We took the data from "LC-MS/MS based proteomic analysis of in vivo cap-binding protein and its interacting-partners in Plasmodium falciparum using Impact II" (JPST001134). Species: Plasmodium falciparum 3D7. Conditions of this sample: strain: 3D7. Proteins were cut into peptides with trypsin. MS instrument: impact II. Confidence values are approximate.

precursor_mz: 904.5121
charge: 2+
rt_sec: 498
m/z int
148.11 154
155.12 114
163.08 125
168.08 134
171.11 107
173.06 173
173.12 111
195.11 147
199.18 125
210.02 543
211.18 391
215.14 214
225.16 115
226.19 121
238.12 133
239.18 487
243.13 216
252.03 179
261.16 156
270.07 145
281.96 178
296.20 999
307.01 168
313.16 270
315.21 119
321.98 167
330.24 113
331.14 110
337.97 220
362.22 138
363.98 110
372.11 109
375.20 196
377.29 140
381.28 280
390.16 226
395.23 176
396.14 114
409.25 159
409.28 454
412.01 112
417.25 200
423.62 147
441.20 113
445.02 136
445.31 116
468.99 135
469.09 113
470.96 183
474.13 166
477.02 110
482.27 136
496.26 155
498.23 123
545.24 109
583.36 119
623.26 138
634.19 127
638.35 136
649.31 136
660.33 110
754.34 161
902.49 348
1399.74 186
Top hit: [Delta:H(2)C(2)]-LVGIITGVDYLYLTNK (0.40)
Fragment annotation:
mz,ion
211.18,a2
239.18,b2
261.16,y2
296.20,b3
409.28,b4
638.35,y5
1399.74,y12